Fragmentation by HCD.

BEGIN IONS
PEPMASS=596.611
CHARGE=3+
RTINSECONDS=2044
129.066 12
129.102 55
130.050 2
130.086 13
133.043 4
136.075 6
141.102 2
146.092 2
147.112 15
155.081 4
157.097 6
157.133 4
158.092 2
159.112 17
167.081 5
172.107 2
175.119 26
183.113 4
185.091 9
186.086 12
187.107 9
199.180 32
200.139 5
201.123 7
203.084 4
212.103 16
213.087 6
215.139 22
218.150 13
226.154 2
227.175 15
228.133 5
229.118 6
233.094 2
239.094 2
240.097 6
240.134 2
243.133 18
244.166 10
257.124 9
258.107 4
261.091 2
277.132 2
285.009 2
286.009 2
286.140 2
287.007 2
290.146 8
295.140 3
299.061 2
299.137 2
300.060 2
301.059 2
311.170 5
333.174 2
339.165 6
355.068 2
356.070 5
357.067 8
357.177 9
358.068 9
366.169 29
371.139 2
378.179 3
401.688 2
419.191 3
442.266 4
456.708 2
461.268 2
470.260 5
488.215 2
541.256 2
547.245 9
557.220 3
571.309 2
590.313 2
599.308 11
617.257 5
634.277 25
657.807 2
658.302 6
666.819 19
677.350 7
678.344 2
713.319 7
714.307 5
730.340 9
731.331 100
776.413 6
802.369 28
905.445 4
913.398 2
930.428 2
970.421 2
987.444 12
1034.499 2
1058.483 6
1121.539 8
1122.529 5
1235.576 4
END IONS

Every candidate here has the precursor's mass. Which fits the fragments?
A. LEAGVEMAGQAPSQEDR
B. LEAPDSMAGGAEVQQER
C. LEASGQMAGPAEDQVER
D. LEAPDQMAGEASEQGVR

Choose A, LEAGVEMAGQAPSQEDR. Matched b and y ions: 16 for A, 2 for B, 2 for C and 3 for D.

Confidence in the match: almost certain
Fragment matches:
y6: 731.331
internal GV-CO: 129.102
y6^2: 366.169
y7: 802.369
y1: 175.119
y5: 634.277
a2: 215.139
b2: 243.133
internal AG: 129.066
y9: 987.444
internal GQ: 186.086
b6: 599.308
b7: 730.340
internal AGQ: 257.124
internal EAGV: 357.177
y4: 547.245
internal PS: 185.091
y2: 290.146
internal VE-CO: 201.123
y6-H2O: 713.319
internal VE: 229.118
internal QE-H2O: 240.097
internal GV: 157.097
y10: 1058.483
y6-NH3: 714.307
internal PS-H2O: 167.081
b5: 470.260
internal AGV: 228.133
y5-NH3: 617.257
internal QE: 258.107
a5: 442.266
internal MA: 203.084
internal PSQED: 557.220
y3: 419.191
internal EM: 261.091
y8-H2O^2: 456.708
internal GVE: 286.140
y7^2: 401.688
y8-NH3: 913.398
y1-NH3: 158.092
y8: 930.428
y9-NH3: 970.421
internal EM-CO: 233.094
a6: 571.309